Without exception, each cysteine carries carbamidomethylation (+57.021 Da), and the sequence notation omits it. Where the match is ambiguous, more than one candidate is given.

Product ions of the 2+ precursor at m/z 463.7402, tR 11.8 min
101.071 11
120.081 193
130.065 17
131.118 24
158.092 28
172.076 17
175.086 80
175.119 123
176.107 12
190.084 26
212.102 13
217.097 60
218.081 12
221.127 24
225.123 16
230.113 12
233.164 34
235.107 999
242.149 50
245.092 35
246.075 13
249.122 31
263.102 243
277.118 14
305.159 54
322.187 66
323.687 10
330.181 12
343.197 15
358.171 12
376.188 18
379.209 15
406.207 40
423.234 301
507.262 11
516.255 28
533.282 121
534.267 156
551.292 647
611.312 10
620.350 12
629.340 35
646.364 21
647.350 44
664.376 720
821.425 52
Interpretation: DFLQTFR
ID confidence: confident
Formula: C43H63N11O12 | Calculated monoisotopic mass: 925.4658 Da | Error: +0.1 ppm | Bonds covered: 5 of 6 | Neutral mass: 925.466 Da | Order not shown by the fragments: D1-F2
Fragment annotation: imm. Q at 101.071; imm. F at 120.081; y1-NH3 at 158.092; y1 at 175.119; int(QT-H2O) at 212.102; int(TF-CO) at 221.127; int(QT) at 230.113; a2 at 235.107; int(LQ) at 242.149; b2-H2O at 245.092; int(TF) at 249.122; b2 at 263.102; y2-NH3 at 305.159; y2 at 322.187; y5-H2O²⁺ at 323.687; int(LQT) at 343.197; b3 at 376.188; y3-NH3 at 406.207; y3 at 423.234; y4-H2O at 533.282; y4-NH3 at 534.267; y4 at 551.292; y5-H2O at 646.364; y5-NH3 at 647.350; y5 at 664.376

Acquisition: Digestion enzyme: trypsin. Mass spectrometer used: Orbitrap Fusion Lumos.